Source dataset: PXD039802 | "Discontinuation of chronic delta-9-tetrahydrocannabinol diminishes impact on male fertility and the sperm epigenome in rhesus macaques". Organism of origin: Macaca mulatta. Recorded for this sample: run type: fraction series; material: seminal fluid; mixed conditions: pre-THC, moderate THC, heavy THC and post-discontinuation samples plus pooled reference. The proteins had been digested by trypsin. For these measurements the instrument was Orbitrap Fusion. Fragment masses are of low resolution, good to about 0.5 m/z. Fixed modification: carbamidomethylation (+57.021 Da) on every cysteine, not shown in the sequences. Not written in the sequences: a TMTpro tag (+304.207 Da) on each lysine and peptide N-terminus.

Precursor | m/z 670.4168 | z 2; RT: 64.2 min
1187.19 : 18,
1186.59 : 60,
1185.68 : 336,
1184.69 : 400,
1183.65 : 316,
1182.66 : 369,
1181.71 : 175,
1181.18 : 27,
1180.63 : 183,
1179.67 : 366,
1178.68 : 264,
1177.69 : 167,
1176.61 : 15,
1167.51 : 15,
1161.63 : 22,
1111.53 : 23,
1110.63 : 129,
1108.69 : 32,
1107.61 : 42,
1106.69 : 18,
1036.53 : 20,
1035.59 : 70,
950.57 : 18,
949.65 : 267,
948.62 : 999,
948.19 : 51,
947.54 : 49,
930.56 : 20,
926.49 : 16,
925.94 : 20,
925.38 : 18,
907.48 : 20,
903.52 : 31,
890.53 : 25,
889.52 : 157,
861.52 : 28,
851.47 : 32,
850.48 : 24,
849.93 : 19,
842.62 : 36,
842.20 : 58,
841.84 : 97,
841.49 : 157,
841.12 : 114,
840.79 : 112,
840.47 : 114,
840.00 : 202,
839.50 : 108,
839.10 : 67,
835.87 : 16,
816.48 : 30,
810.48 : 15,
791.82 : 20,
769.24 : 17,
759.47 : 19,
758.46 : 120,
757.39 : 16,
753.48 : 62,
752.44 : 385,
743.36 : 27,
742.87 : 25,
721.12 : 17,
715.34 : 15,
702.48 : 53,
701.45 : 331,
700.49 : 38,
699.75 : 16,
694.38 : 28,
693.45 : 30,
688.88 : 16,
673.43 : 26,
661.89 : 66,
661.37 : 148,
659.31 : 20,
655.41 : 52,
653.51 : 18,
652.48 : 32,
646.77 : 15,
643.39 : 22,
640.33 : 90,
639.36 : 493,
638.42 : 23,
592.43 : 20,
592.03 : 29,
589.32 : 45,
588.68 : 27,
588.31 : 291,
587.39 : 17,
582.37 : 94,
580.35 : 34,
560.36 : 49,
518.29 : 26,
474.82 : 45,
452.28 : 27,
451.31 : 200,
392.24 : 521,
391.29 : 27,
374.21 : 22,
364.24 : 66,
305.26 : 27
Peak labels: 451.31: y(1)+ +K | 582.37: y(2)+ +M | 639.36: y(3)+ +G | 752.44: y(4)+ +L | 851.47: y(5)+ +V | 948.62: y(6)+ +P | 474.82: y(6)++ | 392.24: b(1)+ +S | 588.31: b(3)+ +PV | 701.45: b(4)+ +L | 758.46: b(5)+ +G | 889.52: b(6)+ +M | 930.56: y(6)-H2O+ | 364.24: a(1)+ | 560.36: a(3)+ | 673.43: a(4)+ | 861.52: a(6)+ | 661.37: prec-H2O++ | 452.28: y(1)+ 13C | 640.33: y(3)+ 13C | 702.48: b(4)+ 13C | 753.48: y(4)+ 13C | 759.47: b(5)+ 13C | 890.53: b(6)+ 13C | 949.65: y(6)+ 13C
Shortlist: {"SPVLGMK": 0.99}
Mods: only the fixed ones
Calculated mass: 1338.8190 Da
Error: +0.0 ppm
Share of listed intensity explained: 46%
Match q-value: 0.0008
Neutral mass: 1338.819 Da
Peptide ends: one end was not made by the enzyme
Order not fixed by the main ion series: none